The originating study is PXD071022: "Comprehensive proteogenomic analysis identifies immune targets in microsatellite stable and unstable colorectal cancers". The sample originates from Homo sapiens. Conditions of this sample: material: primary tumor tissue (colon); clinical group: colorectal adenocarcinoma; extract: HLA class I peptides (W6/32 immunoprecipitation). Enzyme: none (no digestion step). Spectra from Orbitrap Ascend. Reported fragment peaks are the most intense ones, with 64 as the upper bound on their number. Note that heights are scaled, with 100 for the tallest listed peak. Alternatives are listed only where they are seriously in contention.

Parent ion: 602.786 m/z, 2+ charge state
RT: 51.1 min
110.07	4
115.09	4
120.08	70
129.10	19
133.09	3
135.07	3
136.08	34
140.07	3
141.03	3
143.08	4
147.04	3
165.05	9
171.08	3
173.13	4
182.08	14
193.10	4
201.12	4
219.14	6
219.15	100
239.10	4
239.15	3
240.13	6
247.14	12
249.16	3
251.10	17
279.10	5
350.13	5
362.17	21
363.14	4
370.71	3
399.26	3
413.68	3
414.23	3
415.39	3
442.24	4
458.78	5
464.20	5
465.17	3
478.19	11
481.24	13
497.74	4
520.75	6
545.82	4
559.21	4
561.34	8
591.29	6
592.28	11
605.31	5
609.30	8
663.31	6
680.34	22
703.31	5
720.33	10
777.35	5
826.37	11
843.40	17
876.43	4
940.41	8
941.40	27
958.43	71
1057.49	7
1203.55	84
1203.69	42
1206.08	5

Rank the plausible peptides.
FVDYAQKNGY, firm, 99%

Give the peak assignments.
120.08 = Imm-F, 136.08 = Imm-Y, 182.08 = y1+, 219.15 = a2+, 239.10 = y2+, 247.14 = b2+, 251.10 = internal DY-CO, 279.10 = internal DY, 350.13 = internal DYA, 362.17 = b3+, 442.24 = internal AQKN, 478.19 = internal DYAQ, 481.24 = y4+, 592.28 = y5-NH3+, 609.30 = y5+, 663.31 = y6-NH3+, 680.34 = y6+, 826.37 = y7-NH3+, 843.40 = y7+, 941.40 = y8-NH3+, 958.43 = y8+, 1057.49 = y9+

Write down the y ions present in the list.
y1, y2, y4, y5, y6, y7, y8 and y9.

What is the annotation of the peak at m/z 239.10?
Ion y2+ is the peak at m/z 239.10: the last 2 residues (GY), charge 1+.

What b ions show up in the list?
b2 and b3.